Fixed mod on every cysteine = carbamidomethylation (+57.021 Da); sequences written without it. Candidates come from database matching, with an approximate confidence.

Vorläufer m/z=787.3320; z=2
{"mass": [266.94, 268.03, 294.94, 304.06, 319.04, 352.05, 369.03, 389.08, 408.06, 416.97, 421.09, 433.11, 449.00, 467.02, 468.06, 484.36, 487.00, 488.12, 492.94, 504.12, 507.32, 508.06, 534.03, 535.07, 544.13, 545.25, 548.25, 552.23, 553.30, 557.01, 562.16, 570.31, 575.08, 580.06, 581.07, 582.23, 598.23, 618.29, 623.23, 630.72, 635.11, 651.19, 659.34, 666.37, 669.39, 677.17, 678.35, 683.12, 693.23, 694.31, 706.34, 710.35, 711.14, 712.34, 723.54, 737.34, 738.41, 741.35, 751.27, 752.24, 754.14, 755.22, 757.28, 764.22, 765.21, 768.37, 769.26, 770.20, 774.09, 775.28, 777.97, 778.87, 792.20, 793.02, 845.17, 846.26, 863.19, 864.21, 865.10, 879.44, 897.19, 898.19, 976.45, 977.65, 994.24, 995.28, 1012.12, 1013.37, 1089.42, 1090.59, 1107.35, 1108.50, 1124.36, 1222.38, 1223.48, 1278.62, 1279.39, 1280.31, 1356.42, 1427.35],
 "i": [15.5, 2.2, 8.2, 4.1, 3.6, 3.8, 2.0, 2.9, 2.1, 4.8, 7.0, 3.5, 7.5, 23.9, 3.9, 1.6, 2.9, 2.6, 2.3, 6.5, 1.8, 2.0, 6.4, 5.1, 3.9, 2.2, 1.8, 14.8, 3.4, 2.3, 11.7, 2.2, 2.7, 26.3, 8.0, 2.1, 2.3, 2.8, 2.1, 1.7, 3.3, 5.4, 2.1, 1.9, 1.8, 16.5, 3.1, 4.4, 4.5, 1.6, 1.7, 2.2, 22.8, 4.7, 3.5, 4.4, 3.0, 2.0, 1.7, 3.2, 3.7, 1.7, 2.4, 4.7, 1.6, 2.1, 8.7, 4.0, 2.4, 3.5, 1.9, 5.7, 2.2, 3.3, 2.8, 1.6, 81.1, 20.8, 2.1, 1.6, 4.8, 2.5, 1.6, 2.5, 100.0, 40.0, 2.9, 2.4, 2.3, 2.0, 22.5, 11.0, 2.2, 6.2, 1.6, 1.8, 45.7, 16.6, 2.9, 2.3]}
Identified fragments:
a2: 266.94
b2: 294.94
y3: 319.04
b3: 352.05
y4: 433.11
b4-H2O: 449.00
b4: 467.02
b4+i: 468.06
y5-H2O: 544.13
a5: 552.23
y5: 562.16
b5: 580.06
b5+i: 581.07
y6: 677.17
y6+i: 678.35
a6: 683.12
b6-H2O: 693.23
b6-H2O+i: 694.31
b6: 711.14
a7: 754.14
b7-H2O: 764.22
b7-H2O+i: 765.21
y7: 792.20
y8-H2O: 845.17
y8: 863.19
y8+i: 864.21
b8: 897.19
b8+i: 898.19
y9: 994.24
y9+i: 995.28
y10-H2O: 1089.42
y10: 1107.35
y10+i: 1108.50
y11: 1222.38
y11+i: 1223.48
y12: 1279.39
y12+i: 1280.31
b12: 1356.42
b13: 1427.35
Putative IDs:
* YMGDIMADDENTAK [near certain]
PTMs: none; Formula: C64H100N16O26S2; Calculated mass: 1572.6436 Da; Precursor error: +3.7 ppm; Bonds covered: 12 of 13; Organism: Escherichia coli; Neutral mass: 1572.649 Da

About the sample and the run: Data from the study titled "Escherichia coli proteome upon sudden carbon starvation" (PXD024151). Sample origin: Escherichia coli. Sample details: material: cells. The protease here was trypsin. Mass spectrometer: LTQ Orbitrap Elite. Fragmentation method: CID. Fragments were measured at unit resolution, so match them within 0.5 m/z.